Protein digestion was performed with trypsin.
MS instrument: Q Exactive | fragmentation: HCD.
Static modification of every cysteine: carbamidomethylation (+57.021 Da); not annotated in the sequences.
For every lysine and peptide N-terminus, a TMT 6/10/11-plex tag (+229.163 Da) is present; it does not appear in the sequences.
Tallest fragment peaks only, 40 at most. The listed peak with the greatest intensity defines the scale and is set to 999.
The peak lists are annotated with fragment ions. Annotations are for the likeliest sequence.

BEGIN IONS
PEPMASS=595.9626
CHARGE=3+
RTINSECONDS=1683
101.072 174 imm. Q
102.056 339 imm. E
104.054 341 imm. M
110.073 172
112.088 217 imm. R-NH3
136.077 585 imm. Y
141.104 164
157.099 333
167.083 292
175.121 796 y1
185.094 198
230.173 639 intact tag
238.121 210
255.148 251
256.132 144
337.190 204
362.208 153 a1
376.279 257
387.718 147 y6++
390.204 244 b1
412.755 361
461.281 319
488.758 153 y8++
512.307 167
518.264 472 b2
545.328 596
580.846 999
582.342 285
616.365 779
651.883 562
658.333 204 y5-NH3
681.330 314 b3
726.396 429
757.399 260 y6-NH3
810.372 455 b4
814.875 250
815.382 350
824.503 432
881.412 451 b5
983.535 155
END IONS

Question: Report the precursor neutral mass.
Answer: By the relation M = (m/z − 1.00728) × 3, M is 1784.866 Da.

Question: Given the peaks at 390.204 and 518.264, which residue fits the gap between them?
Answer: The separation is 128.060, consistent with glutamine (Q) at residue mass 128.059.

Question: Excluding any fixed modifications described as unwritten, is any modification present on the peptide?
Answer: No, there is none to report.

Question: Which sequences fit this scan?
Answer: CQYEAMVETNRR (99%)

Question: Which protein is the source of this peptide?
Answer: Keratin, type I cuticular Ha1 (Krt31, Q61765, Mus musculus), residues 230 to 241.

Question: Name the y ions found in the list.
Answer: y1, y6 and y8.

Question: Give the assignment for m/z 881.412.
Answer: mz=881.412; ion=b5; description=the first 5 residues (CQYEA), charge 1+

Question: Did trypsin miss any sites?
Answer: Missed cleavages: 1; C-terminal to R11.